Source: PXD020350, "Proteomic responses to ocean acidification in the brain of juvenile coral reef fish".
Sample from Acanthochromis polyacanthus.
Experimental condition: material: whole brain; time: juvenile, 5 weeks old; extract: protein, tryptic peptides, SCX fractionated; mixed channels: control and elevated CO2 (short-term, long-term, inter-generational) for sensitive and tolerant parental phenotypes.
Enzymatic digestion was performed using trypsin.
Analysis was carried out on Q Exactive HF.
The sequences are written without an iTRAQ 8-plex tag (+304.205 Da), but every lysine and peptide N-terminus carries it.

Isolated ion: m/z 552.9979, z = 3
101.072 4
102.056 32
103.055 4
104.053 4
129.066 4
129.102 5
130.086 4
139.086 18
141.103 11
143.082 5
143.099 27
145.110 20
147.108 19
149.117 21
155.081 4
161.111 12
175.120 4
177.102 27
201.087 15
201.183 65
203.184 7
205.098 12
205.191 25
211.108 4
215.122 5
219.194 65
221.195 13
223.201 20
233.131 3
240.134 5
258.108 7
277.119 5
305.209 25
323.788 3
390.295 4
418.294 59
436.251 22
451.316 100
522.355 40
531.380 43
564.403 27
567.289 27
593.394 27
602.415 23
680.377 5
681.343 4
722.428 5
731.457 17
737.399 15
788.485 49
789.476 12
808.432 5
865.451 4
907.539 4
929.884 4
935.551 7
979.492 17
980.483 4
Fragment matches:
ion	m/z
y1	451.316
b1	418.294
b5	788.485
b2	531.380
y2	522.355
imm(E)	102.056
y3	593.394
b3	602.415
b4	731.457
internal AEG	258.108
b6	935.551
y4	722.428
a1	390.295
What it could be:
1. IIAEGFEAAK (prob. 99%)
PTMs: only the fixed ones
Elemental formula: C62[13C]14H125N17[15N]2O21
Calculated mass: 1655.9708 Da
Error: +0.7 ppm
Share of listed intensity explained: 40%